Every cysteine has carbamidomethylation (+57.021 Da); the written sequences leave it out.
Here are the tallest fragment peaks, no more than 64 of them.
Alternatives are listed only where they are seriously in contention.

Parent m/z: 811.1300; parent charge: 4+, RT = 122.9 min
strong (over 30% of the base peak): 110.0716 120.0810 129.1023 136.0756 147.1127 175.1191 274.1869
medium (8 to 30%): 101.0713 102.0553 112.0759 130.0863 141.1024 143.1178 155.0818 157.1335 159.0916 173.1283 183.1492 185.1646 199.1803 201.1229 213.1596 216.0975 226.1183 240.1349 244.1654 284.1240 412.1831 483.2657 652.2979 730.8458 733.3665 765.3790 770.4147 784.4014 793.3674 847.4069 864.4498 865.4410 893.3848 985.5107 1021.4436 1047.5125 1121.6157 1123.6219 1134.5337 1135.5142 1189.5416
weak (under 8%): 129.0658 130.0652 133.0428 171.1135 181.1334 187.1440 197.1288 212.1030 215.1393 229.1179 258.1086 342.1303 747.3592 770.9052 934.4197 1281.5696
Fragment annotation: y1 = 175.12, y2 = 274.19, y7 = 893.38, y8 = 1021.44, y9 = 1134.53, y10 = 1281.57, y20²⁺ = 1189.54, y20³⁺ = 793.37, b6 = 652.30, b7 = 765.38, b8 = 864.45, b7-H2O = 747.36, b8-NH3 = 847.41, internal-GAE = 258.11, internal-PGE = 284.12, internal-PGEQ = 412.18, Q immonium = 101.07, E immonium = 102.06, H immonium = 110.07, F immonium = 120.08, C(cam) immonium = 133.04, Y immonium = 136.08
Candidate: KYDGSTIVPGEQGAEYQHFIQQCTDDVR - probable, 90%
Modifications: only the fixed ones; Theoretical neutral mass: 3240.4782 Da; Mass error: +3.9 ppm; Share of listed intensity explained: 45%; Backbone bonds with an ion: 9 of 27; From protein: Coactosin-like protein (COTL1, Q14019); Order taken from the database: K1-T6, P9-H18, Q22-D26

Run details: Sampled organism(s): Homo sapiens. Fragmentation technique: HCD.